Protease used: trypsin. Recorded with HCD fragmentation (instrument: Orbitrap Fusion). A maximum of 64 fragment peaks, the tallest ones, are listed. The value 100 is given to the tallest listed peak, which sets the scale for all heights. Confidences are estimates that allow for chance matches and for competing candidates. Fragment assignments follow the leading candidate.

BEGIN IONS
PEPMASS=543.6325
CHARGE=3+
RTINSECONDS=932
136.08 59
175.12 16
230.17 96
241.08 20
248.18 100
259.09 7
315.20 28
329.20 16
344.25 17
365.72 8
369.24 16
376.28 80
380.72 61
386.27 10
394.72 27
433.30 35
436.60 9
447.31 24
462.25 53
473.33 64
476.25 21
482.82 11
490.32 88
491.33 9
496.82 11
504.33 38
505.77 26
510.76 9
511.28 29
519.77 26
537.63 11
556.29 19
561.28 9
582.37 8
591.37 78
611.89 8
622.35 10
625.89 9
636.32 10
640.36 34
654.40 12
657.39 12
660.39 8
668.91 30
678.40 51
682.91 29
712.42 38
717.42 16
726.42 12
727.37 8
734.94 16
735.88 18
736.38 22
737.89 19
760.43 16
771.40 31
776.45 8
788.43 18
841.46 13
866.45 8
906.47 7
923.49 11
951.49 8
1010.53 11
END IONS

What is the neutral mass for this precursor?
Neutral mass = 3 × (m/z − 1.00728) = 1627.876 Da.

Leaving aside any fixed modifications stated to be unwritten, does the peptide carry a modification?
Yes, specifically a TMT 6/10/11-plex tag on the N-terminus and a TMT 6/10/11-plex tag on K11.

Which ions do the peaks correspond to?
376.28	y1+
433.30	y2+
490.32	y3+
591.37	y4+
678.40	y5+
841.46	y6+
386.27	b1+
657.39	b4+
329.20	b4++
788.43	b5+
394.72	b5++
951.49	b6+
476.25	b6++
519.77	b7++
660.39	y5-H2O+
640.36	b4-NH3+
771.40	b5-NH3+
510.76	b7-H2O++
561.28	b8-H2O++
760.43	a5+
923.49	a6+
537.63	precursor-H2O+++
136.08	imm(Y)
230.17	cleaved tag

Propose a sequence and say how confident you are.
[TMT6plex]-RPSSMYSTGGK[TMT6plex] (prob. 99%)

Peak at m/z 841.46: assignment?
That's y6+ at m/z 841.46, in other words the last 6 residues (YSTGGK), charge 1+.

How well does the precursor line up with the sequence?
Calculated m/z 543.6325 implies an error of -0.1 ppm.